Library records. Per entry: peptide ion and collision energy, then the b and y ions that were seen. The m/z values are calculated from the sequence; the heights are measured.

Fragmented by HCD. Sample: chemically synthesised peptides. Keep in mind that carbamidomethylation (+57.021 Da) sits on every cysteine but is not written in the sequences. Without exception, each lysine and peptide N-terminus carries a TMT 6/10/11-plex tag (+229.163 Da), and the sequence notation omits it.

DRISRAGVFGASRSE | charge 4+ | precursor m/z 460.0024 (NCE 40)
148.060 ... 20 y1
235.092 ... 20 y2
251.153 ... 27 b2^2+
275.135 ... 3 y5^2+
286.510 ... 19 b5^3+
307.695 ... 3 b3^2+
310.189 ... 1 b6^3+
329.196 ... 17 b7^3+
345.197 ... 30 b1
351.211 ... 4 b4^2+
362.219 ... 21 b8^3+
377.180 ... 3 y7^2+
391.194 ... 7 y3
411.242 ... 7 b9^3+
429.261 ... 3 b5^2+
430.249 ... 24 b10^3+
453.928 ... 14 b11^3+
464.780 ... 3 b6^2+
478.226 ... 47 y4
482.939 ... 14 b12^3+
493.291 ... 10 b7^2+
498.271 ... 13 y14^3+
501.298 ... 1 b2
542.825 ... 4 b8^2+
549.263 ... 27 y5
606.284 ... 100 y6
612.310 ... 6 y12^2+
616.359 ... 3 b9^2+
644.870 ... 13 b10^2+
668.852 ... 7 y13^2+
680.388 ... 4 b11^2+
701.414 ... 3 b4
723.904 ... 4 b12^2+
753.353 ... 23 y7
852.421 ... 3 y8
909.442 ... 3 y9
980.480 ... 1 y10

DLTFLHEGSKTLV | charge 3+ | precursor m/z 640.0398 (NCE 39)
231.170 ... 5 y2
345.197 ... 26 b1
458.281 ... 20 b2
478.774 ... 20 b6^2+
543.295 ... 14 b7^2+
550.319 ... 11 y8^2+
559.329 ... 61 b3
571.806 ... 7 b8^2+
615.322 ... 2 b9^2+
689.476 ... 4 y4
706.397 ... 100 b4
776.508 ... 7 y5
819.481 ... 82 b5
833.529 ... 42 y6
956.540 ... 3 b6
962.572 ... 33 y7
1099.631 ... 9 y8

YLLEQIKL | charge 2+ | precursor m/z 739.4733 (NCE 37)
393.234 ... 100 b1
489.360 ... 54 y2
506.318 ... 81 b2
602.444 ... 27 y3
619.402 ... 44 b3
673.926 ... 44 b7^2+
730.502 ... 40 y4
748.444 ... 48 b4
859.545 ... 46 y5
876.503 ... 60 b5
972.629 ... 35 y6
989.587 ... 38 b6
1085.713 ... 29 y7

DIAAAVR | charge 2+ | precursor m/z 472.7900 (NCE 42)
175.119 ... 87 y1
274.187 ... 4 y2
345.197 ... 34 b1
416.262 ... 6 y4
458.281 ... 22 b2
487.299 ... 11 y5
529.318 ... 48 b3
600.355 ... 100 b4
671.393 ... 43 b5
770.461 ... 4 b6

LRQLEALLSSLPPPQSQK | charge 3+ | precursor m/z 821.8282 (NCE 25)
376.276 ... 1 y1
408.742 ... 3 y5^2+
457.269 ... 4 y6^2+
505.795 ... 100 y7^2+
527.335 ... 1 b7^2+
562.337 ... 2 y8^2+
583.877 ... 4 b8^2+
627.393 ... 5 b9^2+
670.909 ... 20 b10^2+
727.451 ... 67 b11^2+
775.977 ... 10 b12^2+
816.478 ... 6 y5
913.530 ... 15 y6
1010.583 ... 66 y7
1123.667 ... 1 y8
1297.731 ... 1 y10
1340.810 ... 2 b10
1453.894 ... 30 b11

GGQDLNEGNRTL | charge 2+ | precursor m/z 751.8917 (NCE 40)
132.102 ... 4 y1
233.150 ... 6 y2
287.192 ... 10 b1
344.213 ... 9 b2
389.251 ... 4 y3
472.272 ... 16 b3
503.294 ... 3 y4
560.315 ... 30 y5
587.299 ... 100 b4
635.820 ... 11 b10^2+
686.344 ... 4 b11^2+
689.358 ... 5 y6
700.383 ... 19 b5
803.401 ... 19 y7
814.426 ... 28 b6
916.485 ... 40 y8
943.468 ... 16 b7
1000.490 ... 6 b8
1114.533 ... 4 b9

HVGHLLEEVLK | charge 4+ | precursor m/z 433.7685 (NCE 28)
245.184 ... 9 y2^2+
330.693 ... 18 b4^2+
339.201 ... 3 b7^3+
367.229 ... 2 b1
376.276 ... 82 y1
382.215 ... 6 b8^3+
387.235 ... 30 b5^2+
443.777 ... 21 b6^2+
466.298 ... 2 b2
489.360 ... 57 y2
508.298 ... 42 b7^2+
523.319 ... 2 b3
572.819 ... 100 b8^2+
588.428 ... 3 y3
622.353 ... 11 b9^2+
660.378 ... 5 b4
773.462 ... 3 b5
886.546 ... 1 b6

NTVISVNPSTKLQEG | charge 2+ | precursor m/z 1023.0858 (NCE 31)
344.213 ... 32 b1
445.261 ... 52 b2
544.329 ... 100 b3
657.413 ... 85 b4
744.445 ... 50 b5
800.477 ... 53 b11^2+
803.482 ... 19 y5
843.514 ... 48 b6
857.019 ... 55 b12^2+
904.530 ... 13 y6
921.048 ... 51 b13^2+
957.557 ... 70 b7
985.570 ... 54 b14^2+
991.562 ... 8 y7
1088.615 ... 85 y8
1141.641 ... 3 b9
1202.658 ... 52 y9
1242.689 ... 3 b10
1301.726 ... 15 y10
1388.758 ... 50 y11
1501.842 ... 29 y12
1600.911 ... 7 y13
1701.958 ... 3 y14

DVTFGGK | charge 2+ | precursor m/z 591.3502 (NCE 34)
345.197 ... 100 b1
376.276 ... 15 y1
433.297 ... 20 y2
444.266 ... 67 b2
490.319 ... 71 y3
545.313 ... 53 b3
637.387 ... 64 y4
692.382 ... 28 b4
738.435 ... 84 y5
749.403 ... 13 b5
806.425 ... 10 b6
837.503 ... 50 y6

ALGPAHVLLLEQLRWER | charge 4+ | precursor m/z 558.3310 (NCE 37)
175.119 ... 23 y1
301.207 ... 15 b1
304.162 ... 3 y2
388.734 ... 34 b6^2+
414.291 ... 16 b2
438.269 ... 11 b7^2+
444.246 ... 9 y6^2+
471.313 ... 58 b3
490.241 ... 8 y3
494.811 ... 7 b8^2+
508.767 ... 3 y7^2+
531.307 ... 2 y12^3+
551.353 ... 2 b9^2+
565.309 ... 10 y8^2+
568.366 ... 10 b4
606.344 ... 1 y15^3+
621.851 ... 22 y9^2+
639.403 ... 100 b5
678.393 ... 62 y10^2+
727.928 ... 40 y11^2+
776.462 ... 3 b6
796.457 ... 7 y12^2+
831.976 ... 3 y13^2+
887.485 ... 1 y6
909.013 ... 1 y15^2+
1016.527 ... 2 y7
1129.611 ... 2 y8
1242.695 ... 1 y9